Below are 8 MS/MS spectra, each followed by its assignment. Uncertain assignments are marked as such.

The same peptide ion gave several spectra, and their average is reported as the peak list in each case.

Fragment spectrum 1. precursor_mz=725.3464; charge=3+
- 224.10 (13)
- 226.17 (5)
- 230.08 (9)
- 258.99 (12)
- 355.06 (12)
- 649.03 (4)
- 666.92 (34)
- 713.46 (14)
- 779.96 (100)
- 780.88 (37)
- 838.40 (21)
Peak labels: 779.96 [y15++]; 666.92 [y13++]; 838.40 [y7]; 713.46 [b6]; 355.06 [b3-NH3]; 226.17 [b2-NH3]
Top hit: Q[Deamidated]IEEDPEGAGTAHLYSVTQK (possible, 55%)

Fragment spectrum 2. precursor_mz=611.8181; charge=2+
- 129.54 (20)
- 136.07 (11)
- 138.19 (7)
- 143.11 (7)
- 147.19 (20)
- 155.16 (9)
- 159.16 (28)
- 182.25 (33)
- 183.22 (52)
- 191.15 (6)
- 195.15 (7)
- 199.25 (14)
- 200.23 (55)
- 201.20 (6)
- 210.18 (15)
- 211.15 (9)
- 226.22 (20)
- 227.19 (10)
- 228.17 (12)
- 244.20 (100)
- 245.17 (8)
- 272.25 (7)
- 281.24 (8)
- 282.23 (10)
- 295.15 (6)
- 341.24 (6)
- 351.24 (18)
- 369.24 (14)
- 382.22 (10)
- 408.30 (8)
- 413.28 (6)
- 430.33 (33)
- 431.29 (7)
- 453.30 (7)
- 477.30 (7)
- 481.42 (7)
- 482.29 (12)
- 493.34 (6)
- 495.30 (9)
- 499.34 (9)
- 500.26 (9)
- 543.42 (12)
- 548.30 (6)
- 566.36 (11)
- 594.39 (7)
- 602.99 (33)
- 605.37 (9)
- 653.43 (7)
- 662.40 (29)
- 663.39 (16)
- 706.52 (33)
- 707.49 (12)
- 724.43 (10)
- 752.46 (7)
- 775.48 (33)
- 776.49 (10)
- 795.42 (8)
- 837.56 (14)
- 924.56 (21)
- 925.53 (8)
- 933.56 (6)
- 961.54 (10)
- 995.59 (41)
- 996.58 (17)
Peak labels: 244.20 [y2]; 200.23 [a2]; 995.59 [y8]; 430.33 [y3]; 602.99 [p-H2O++]; 775.48 [b7-H2O]; 706.52 [y5]; 662.40 [b6-H2O]; 159.16 [immonium W]; 924.56 [y7]; 147.19 [y1]; 226.22 [y2-H2O]; 996.58 [y8 isotope]; 210.18 [b2-H2O]; 837.56 [y6]; 369.24 [b4-NH3]; 228.17 [b2]; 543.42 [y4]; 707.49 [y5 isotope]; 136.07 [immonium Y]; 282.23 [b3-NH3]; 961.54 [b8-H2O]; 499.34 [b5-H2O]; 925.53 [y7 isotope]; 281.24 [b3-H2O]; 431.29 [y3 isotope]; 413.28 [y3-NH3]
Top hit: QVASMYLWPK (confident, 99%)
Theoretical neutral mass: 1221.6216 Da

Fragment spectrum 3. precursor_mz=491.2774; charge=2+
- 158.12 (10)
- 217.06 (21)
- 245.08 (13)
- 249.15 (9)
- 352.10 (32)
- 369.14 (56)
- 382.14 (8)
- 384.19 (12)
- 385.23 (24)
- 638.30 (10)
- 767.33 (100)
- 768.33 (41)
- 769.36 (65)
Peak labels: 767.33 [y7]; 369.14 [y3]; 768.33 [y7 isotope]; 352.10 [y3-NH3]; 385.23 [b4]; 384.19 [y7++]; 158.12 [y1-NH3]
Top hit: LTLGNNPPR (probable, 90%)
Theoretical neutral mass: 980.5403 Da

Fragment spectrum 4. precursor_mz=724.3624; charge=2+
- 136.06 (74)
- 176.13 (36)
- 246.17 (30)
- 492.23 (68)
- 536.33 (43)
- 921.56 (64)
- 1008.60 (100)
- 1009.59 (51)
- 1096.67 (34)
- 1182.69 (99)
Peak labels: 1008.60 [y9]; 1182.69 [y11]; 921.56 [y8]; 1009.59 [y9 isotope]; 536.33 [y4]
Top hit: QHSSSQLSGLEFK (probable, 90%)
Theoretical neutral mass: 1446.7103 Da

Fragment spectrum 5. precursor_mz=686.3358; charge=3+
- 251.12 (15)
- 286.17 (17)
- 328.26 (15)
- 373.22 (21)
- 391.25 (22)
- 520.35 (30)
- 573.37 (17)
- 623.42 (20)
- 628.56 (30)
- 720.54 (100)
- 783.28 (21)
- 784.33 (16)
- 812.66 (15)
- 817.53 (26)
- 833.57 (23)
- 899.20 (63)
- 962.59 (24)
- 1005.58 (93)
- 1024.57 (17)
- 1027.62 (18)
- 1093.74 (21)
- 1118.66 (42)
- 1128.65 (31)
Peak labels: 720.54 [y13++]; 1005.58 [y9]; 899.20 [y16++]; 1118.66 [y10]; 628.56 [y11++]; 520.35 [y4]; 817.53 [y7]; 833.57 [y15-H2O++]; 391.25 [y3]; 373.22 [y3-H2O]; 1024.57 [a9]
Top hit: M[Oxidation]LLEDPSHLGMIALEEDK (probable, 90%)
Theoretical neutral mass: 2055.9857 Da

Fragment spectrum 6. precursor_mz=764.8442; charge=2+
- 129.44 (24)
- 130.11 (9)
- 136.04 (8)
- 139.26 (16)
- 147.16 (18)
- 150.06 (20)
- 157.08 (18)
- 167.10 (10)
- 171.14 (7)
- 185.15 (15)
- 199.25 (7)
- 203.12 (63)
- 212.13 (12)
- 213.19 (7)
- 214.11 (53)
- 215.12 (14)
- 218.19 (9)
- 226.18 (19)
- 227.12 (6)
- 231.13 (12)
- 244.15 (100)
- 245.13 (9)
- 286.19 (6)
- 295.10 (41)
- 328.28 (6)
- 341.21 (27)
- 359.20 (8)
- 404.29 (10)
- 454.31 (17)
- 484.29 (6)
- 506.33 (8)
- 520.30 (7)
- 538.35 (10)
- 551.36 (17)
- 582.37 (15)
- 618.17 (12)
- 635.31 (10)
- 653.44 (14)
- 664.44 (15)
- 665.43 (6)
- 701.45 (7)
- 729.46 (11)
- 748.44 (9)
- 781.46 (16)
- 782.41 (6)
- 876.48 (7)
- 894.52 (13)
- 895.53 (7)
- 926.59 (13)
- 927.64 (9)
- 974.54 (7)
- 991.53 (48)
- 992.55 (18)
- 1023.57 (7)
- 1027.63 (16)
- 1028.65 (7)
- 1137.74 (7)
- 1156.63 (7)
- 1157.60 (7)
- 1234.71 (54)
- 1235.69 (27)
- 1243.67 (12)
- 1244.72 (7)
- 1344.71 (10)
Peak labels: 244.15 [y2]; 1234.71 [y10]; 295.10 [b2]; 1235.69 [y10 isotope]; 341.21 [y3-H2O]; 226.18 [y2-H2O]; 147.16 [y1]; 781.46 [y6]; 653.44 [y5]; 894.52 [y7]; 618.17 [b5-NH3 or y10++]; 635.31 [b5]; 130.11 [y1-NH3]; 748.44 [b6]; 359.20 [y3]; 1137.74 [y9]; 895.53 [y7 isotope]; 782.41 [y6 isotope]
Top hit: M[Oxidation]M[Oxidation]PNEIQFFDPK (confident, 99%)
Theoretical neutral mass: 1527.6738 Da

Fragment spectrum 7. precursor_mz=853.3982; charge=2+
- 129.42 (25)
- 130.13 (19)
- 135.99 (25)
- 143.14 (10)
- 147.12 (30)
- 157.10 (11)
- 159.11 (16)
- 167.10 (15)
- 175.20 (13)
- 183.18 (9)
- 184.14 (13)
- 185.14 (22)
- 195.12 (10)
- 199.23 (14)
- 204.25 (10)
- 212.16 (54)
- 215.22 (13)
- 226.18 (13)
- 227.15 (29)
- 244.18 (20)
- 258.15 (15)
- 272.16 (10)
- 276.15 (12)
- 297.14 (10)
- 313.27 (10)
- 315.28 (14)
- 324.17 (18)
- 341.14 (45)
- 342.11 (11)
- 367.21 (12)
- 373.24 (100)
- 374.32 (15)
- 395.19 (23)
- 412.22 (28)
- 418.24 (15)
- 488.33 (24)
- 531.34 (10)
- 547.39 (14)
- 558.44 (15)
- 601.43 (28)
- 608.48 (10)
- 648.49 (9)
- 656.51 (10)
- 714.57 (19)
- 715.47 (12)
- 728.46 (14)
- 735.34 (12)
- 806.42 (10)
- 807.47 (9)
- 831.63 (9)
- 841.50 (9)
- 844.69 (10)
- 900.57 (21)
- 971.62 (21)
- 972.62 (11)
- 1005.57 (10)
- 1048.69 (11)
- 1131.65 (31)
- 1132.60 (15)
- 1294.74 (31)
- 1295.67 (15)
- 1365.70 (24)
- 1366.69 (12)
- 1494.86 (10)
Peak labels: 373.24 [y3]; 212.16 [b2]; 341.14 [b3]; 1131.65 [y9]; 1294.74 [y10]; 147.12 [y1]; 412.22 [b4]; 601.43 [y5]; 1365.70 [y11]; 488.33 [y4]; 395.19 [b4-NH3]; 900.57 [y7]; 971.62 [y8]; 130.13 [y1-NH3]; 714.57 [y6]; 324.17 [b3-NH3]; 159.11 [immonium W]; 374.32 [y3 isotope]; 1295.67 [y10 isotope]; 1132.60 [y9 isotope]; 547.39 [a5]; 184.14 [a2]; 276.15 [y2]; 1366.69 [y11 isotope]; 735.34 [b6]; 972.62 [y8 isotope]; 844.69 [p-H2O++]; 806.42 [b7]; 313.27 [a3]; 1494.86 [y12]; 195.12 [b2-NH3]
Top hit: PNEAYC[Carbamidomethyl]AWILDPEK (confident, 99%)
Theoretical neutral mass: 1704.7818 Da

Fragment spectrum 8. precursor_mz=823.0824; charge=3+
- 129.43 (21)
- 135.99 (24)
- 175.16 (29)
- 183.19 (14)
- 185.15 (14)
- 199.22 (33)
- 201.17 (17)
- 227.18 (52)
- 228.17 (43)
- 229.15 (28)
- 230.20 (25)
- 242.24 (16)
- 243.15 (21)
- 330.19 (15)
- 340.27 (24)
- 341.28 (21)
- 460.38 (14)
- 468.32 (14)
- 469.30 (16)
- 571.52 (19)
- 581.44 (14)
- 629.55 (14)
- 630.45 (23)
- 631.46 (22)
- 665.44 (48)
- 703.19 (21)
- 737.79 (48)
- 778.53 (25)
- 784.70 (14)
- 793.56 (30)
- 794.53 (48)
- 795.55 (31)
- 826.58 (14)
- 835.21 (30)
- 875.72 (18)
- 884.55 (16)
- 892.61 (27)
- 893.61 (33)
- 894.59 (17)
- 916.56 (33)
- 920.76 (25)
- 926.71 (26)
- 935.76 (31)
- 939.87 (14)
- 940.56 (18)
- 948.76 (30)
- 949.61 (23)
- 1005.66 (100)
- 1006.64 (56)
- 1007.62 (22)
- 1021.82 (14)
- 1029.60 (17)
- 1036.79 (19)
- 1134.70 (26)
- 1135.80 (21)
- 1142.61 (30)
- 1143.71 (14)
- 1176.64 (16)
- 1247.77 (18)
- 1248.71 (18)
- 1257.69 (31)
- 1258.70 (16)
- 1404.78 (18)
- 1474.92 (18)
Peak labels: 1005.66 [y9]; 1006.64 [y9 isotope]; 665.44 [y5]; 1257.69 [y11]; 948.76 [y8 or y16++]; 835.21 [y14++]; 1142.61 [y10]; 175.16 [y1]; 778.53 [y6]; 703.19 [y12++]; 571.52 [b5]; 1404.78 [y12]; 875.72 [y15-H2O++]; 201.17 [a2]; 469.30 [y12+++]; 884.55 [y15++]; 1258.70 [y11 isotope]; 330.19 [b3]; 784.70 [y13++]; 629.55 [y11++]; 1143.71 [y10 isotope]
Top hit: LDTQLEVTYFN[Deamidated]HGGILPYMVR (confident, 99%)
Theoretical neutral mass: 2466.2253 Da

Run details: The specimen is from Zea mays. How were the ions fragmented? By HCD. Expect fragment mass errors of up to 0.5 m/z.